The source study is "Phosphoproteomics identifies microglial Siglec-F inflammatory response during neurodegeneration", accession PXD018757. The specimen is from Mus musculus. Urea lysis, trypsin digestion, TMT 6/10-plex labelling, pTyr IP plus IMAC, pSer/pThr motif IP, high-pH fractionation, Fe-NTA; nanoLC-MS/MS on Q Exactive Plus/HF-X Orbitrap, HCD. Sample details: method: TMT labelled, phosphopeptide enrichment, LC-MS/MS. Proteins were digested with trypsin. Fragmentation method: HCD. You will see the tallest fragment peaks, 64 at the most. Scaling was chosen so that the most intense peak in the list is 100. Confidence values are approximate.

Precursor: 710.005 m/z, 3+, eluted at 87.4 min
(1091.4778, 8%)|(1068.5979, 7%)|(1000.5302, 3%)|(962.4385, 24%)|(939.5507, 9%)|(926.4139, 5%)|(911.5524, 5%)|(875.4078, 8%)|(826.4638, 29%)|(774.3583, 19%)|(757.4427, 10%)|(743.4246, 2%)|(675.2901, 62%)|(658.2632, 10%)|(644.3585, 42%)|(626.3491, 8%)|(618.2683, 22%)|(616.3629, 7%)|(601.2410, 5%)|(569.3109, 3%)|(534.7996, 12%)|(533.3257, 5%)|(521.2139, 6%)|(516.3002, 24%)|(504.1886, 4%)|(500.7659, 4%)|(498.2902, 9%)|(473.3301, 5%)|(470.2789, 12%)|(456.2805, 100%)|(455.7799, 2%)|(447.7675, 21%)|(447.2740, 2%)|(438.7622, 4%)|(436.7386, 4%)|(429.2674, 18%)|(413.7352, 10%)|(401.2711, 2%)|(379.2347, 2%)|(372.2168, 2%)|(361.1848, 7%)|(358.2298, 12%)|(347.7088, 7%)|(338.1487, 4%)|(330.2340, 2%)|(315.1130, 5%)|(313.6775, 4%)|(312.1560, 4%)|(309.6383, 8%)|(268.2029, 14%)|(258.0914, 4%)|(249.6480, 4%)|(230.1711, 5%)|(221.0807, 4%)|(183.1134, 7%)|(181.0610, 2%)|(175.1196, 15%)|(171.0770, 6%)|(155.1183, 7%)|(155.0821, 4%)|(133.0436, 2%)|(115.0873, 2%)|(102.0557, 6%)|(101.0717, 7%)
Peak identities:
101.0717 → imm(Q)
102.0557 → imm(E)
133.0436 → imm(C(cam))
155.0821 → GP internal
175.1196 → y1
230.1711 → tag ion
258.0914 → PC[Carbamidomethyl] internal
309.6383 → y5++
315.1130 → GPC[Carbamidomethyl] internal
330.2340 → a1
338.1487 → y6++
358.2298 → b1
361.1848 → y3
401.2711 → a2
429.2674 → b2
498.2902 → b3-H2O
504.1886 → y4-NH3
516.3002 → b3
521.2139 → y4
601.2410 → y5-NH3
616.3629 → a4
618.2683 → y5
626.3491 → b4-H2O
644.3585 → b4
658.2632 → y6-NH3
675.2901 → y6
757.4427 → b5
774.3583 → y7
826.4638 → b6-H3PO4
875.4078 → y8
939.5507 → b7-H3PO4
962.4385 → y9
1068.5979 → b8-H3PO4
1091.4778 → y10
Sequence: [TMT6plex]-QASQLS[Phospho]LESTVGPC[Carbamidomethyl]GER, firm
Mods: a TMT 6/10/11-plex tag on the N-terminus, phosphorylation on S6 and carbamidomethylation on C14
Elemental formula: C81[13C]4H144N24[15N]O34PS
Calculated mass: 2126.9870 Da
Intensity explained: 61%
Cleavages seen: 14 of 16
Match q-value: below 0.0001
Source protein: Regulating synaptic membrane exocytosis protein 4 (Rims4, P60191)
Location: 252-268
Neutral mass: 2126.993 Da